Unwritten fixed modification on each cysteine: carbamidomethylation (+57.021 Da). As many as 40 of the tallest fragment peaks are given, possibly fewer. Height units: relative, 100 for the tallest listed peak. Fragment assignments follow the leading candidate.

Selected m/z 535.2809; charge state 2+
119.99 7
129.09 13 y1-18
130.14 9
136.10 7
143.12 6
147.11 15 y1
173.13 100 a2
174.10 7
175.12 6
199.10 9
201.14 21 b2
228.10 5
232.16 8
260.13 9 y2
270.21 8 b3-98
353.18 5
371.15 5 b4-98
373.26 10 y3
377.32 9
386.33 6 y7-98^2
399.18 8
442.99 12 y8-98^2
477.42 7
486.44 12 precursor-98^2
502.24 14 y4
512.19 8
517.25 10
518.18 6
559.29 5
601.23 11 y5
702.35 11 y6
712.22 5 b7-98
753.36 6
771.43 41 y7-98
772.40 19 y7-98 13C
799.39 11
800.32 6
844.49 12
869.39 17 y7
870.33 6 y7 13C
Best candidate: SLS(+79.97)TVELLK, 0.95
PTMs: phosphorylation on S3
Chemical formula: C44H81N10O18P
Theoretical neutral mass: 1068.5468 Da
Matched intensity: 68%
Bond coverage: 7 of 8
Neutral mass: 1068.547 Da

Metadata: The specimen is from Plasmodium berghei anka. Recorded for this sample: strain: ANKA. MS2 resolution: low (0.5 m/z tolerance).